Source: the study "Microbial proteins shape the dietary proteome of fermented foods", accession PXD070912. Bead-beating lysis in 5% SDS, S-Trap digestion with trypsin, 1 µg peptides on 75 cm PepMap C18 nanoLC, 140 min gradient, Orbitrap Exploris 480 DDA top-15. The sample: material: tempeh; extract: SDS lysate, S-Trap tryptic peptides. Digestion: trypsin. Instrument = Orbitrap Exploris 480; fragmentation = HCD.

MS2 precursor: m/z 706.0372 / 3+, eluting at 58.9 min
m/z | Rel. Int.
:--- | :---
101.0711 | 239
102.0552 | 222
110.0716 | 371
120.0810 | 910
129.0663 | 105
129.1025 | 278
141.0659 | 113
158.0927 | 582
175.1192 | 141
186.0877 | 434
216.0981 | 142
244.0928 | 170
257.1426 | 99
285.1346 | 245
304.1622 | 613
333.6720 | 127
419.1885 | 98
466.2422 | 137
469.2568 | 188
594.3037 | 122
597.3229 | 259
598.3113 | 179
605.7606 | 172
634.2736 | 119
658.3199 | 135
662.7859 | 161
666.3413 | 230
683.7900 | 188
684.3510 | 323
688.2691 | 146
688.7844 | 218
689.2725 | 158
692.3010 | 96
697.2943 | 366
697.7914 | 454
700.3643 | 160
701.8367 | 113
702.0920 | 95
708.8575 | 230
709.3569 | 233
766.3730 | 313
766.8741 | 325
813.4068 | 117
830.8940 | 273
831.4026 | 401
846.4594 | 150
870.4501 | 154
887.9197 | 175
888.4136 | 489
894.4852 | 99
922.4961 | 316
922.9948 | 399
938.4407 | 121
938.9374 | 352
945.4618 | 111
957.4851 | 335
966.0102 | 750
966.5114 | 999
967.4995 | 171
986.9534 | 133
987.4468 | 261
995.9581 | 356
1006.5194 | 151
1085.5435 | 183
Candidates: {"NASGGSLDRDIALAEIEKEK": "tentative"}
Observed mass: 2115.090 Da
Peaks accounted for: 846.4594 [y_7+]; 922.4961 [y_17++]; 966.0102 [y_18++]; 186.0877 [b_2+]; 129.1025 [y_1-H2O+]; 957.4851 [y_18-NH3++]; 158.0927 [a_2+]; 700.3643 [prec-NH3+++]; 102.0552 [E immonium]; 922.9948 [y_17++ isotope]; 966.5114 [y_18++ isotope]
Probably mixed in: HFLAQSFNTNEDTAEKLRSPDDER, charge 4, m/z 705.83; its peaks: 175.1192 [y_1+]; 285.1346 [b_2+]; 304.1622 [y_2+]; 419.1885 [y_3+]; 469.2568 [b_4+]; 684.3510 [b_6+]; 945.4618 [b_8+]